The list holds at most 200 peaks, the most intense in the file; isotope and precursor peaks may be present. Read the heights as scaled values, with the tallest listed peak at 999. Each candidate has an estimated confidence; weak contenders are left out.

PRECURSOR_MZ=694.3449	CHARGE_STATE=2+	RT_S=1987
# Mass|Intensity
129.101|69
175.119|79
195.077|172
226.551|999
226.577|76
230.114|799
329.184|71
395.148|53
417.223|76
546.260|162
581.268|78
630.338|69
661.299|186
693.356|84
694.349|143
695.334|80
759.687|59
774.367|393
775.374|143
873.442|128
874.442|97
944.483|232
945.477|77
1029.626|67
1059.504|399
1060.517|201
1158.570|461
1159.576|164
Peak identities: 175.119 [y1 +R], 417.223 [y3 +NQ], 546.260 [y4 +E], 661.299 [y5 +D], 774.367 [y6 +I], 873.442 [y7 +V], 944.483 [y8 +A], 1059.504 [y9 +D], 1158.570 [y10 +V], 230.114 [b2 +TQ], 329.184 [b3 +V], 694.349 [precursor^2+], 775.374 [y6 M+1], 874.442 [y7 M+1], 1060.517 [y9 M+1], 1159.576 [y10 M+1]
Match: TQVDAVIDENQR
Confidence: 0.99
Observed mass: 1386.675 Da; Order not fixed by the main ion series: T1-Q2, N10-Q11

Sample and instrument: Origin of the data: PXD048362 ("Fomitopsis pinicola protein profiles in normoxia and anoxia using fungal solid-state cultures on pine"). The sample was taken from Fomitopsis pinicola. Enzymatic digestion was performed using trypsin. Source instrument: Orbitrap Exploris 480.